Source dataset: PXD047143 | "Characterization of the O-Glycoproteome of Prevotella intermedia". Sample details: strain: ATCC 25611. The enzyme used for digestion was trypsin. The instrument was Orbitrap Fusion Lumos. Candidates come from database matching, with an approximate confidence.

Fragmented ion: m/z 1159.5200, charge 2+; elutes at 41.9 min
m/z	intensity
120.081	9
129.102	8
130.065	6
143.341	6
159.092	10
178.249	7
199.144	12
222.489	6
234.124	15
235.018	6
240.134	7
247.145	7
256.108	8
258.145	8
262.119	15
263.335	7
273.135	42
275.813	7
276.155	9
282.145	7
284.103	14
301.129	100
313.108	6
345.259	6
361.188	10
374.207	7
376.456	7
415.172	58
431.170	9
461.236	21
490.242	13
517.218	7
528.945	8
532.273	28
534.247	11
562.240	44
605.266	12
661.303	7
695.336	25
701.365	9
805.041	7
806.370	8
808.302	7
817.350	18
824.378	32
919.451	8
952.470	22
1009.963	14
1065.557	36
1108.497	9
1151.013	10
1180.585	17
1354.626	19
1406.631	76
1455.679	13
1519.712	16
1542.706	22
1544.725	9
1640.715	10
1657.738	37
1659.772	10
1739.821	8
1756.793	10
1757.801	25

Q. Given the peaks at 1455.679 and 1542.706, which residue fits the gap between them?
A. A difference of 87.027 is observed; it matches serine (S), residue mass 87.032.

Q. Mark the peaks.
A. y2 = 276.155, y4 = 461.236, y5 = 532.273, y6 = 695.336, y7 = 824.378, y8 = 952.470, y9 = 1065.557, y10 = 1180.585, y11 = 1354.626, y12 = 1455.679, y13 = 1542.706, y14 = 1657.738, y15 = 1756.793, b2 = 301.129, b3 = 415.172, b4 = 562.240, b5 = 661.303, y1-H2O = 129.102, y2-H2O = 258.145, y7-H2O = 806.370, y14-NH3 = 1640.715, b2-NH3 = 284.103, a2 = 273.135, a4 = 534.247, precursor-NH3++ = 1151.013, internal-NF-CO = 234.124, internal-FV = 247.145, internal-NF = 262.119, internal-NFV = 361.188, imm. F = 120.081, imm. W = 159.092

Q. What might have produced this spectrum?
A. NWNFVDSTC(pam)DLKEYAGQEK, probability 90%

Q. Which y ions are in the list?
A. y2, y4, y5, y6, y7, y8, y9, y10, y11, y12, y13, y14 and y15.